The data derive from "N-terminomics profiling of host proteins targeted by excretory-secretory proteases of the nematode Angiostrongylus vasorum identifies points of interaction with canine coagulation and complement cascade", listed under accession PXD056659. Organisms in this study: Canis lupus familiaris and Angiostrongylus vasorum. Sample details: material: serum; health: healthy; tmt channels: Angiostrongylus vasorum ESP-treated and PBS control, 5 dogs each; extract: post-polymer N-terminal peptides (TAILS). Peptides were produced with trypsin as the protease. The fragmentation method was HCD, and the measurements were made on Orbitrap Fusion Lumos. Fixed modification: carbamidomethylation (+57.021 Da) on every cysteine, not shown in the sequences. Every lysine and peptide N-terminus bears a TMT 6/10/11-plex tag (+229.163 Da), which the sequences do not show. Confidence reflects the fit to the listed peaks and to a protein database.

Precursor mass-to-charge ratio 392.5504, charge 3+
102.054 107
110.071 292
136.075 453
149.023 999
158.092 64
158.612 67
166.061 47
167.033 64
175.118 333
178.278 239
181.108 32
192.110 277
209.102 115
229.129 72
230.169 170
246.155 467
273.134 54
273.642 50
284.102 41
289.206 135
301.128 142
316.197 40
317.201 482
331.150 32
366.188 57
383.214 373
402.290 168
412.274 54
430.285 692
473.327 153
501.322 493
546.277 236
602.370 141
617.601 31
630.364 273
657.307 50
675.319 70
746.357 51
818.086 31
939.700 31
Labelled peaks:
175.118,y1
246.155,y2
383.214,y3
192.110,y3++
546.277,y4
273.642,y4++
675.319,y5
746.357,y6
317.201,b1
430.285,b2
501.322,b3
630.364,b4
158.092,y1-NH3
229.129,y2-NH3
366.188,y3-NH3
657.307,y5-H2O
412.274,b2-H2O
289.206,a1
402.290,a2
473.327,a3
602.370,a4
181.108,internal-HA-CO
209.102,internal-HA
273.134,internal-YH-CO
301.128,internal-YH
102.054,imm. E
110.071,imm. H
136.075,imm. Y
230.169,cleaved tag
Leading candidate: SLAEYHAR
Conf.: firm, 99%
PTMs: only the fixed ones | Mass error: -0.3 ppm | Explained intensity: 79% | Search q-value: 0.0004 | Source protein: Apolipoprotein A-I (APOA1, P02648) | Protein positions: 211-218 | Neutral mass: 1174.629 Da | Order taken from the database: none